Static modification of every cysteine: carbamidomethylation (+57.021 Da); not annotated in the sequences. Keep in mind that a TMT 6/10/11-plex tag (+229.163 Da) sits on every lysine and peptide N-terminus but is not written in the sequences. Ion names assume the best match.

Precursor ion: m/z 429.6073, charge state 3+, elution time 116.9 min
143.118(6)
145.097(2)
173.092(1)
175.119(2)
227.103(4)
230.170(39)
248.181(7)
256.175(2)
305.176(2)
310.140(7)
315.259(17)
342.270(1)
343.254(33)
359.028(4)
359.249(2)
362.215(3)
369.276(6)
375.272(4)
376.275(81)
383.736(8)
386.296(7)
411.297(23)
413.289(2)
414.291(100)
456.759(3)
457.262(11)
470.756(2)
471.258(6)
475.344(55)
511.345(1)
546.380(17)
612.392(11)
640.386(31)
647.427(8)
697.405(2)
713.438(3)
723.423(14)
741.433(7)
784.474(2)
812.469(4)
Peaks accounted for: 376.275 = y1 +K, 475.344 = y2 +V, 546.380 = y3 +A, 647.427 = y4 +T, 343.254 = b1 +I, 414.291 = b2 +A, 511.345 = b3 +P, 640.386 = b4 +E, 741.433 = b5 +T, 812.469 = b6 +A, 359.249 = y1-NH3, 723.423 = b5-H2O, 315.259 = a1, 386.296 = a2, 612.392 = a4, 713.438 = a5, 784.474 = a6, 145.097 = int TA-CO, 173.092 = int TA, 227.103 = int PE, 230.170 = whole tag
Proposed peptide: IAPETAVK
Estimated confidence: confident
Next best: n/a
Modified residues: only the fixed ones; Formula: C53[13C]8H105N11[15N]2O16; Monoisotopic mass: 1285.8011 Da; Explained intensity: 81%; Bonds covered: 7 of 7; Source protein: Mitochondrial adenyl nucleotide antiporter SLC25A24 (SLC25A24, Q6NUK1); Taxon: Homo sapiens

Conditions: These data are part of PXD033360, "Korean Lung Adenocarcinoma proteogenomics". Source organism: Homo sapiens. The sample: material: lung tissue; clinical group: never-smoker lung adenocarcinoma without EGFR or ALK alteration; extract: tryptic peptides, high-pH reversed-phase fraction, global proteome; fraction: 23. Protease used: trypsin. Acquisition: HCD on Q Exactive.